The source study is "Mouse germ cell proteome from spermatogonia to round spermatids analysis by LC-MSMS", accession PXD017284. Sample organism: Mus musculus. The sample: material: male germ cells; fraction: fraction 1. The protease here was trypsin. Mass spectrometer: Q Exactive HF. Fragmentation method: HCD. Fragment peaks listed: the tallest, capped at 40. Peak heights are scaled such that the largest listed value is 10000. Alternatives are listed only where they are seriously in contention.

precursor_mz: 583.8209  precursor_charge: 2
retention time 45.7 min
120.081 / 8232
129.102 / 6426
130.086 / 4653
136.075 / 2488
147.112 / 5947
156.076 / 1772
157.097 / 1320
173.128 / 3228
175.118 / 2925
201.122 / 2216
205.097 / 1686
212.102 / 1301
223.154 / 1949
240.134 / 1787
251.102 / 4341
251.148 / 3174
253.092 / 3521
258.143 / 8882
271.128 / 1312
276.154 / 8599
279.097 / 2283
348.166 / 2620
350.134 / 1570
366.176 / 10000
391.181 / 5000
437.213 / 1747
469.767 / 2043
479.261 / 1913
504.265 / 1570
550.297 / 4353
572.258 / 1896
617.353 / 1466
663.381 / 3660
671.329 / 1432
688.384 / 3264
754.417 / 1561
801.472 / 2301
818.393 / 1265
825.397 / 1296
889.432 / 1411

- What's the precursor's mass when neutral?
  Mass (neutral) 1165.627 Da, computed as (m/z − 1.00728) × 2.

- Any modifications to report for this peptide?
  Yep: deamidation on N8.

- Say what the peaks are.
  147.112	y1+ +K
276.154	y2+ +E
391.181	y3+ +N(deam)
504.265	y4+ +L
617.353	y5+ +L
688.384	y6+ +A
801.472	y7+ +L
469.767	y8++ +H
366.176	b3+ +IDH
479.261	b4+ +L
550.297	b5+ +A
663.381	b6+ +L
129.102	y1-H2O+
130.086	y1-NH3+
258.143	y2-H2O+
348.166	b3-H2O+
201.122	a2+
223.154	internal HL-CO
251.148	internal HL
253.092	internal DH
437.213	internal DHLA

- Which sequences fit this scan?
  IDHLALLN(deam)EK - secure, 99%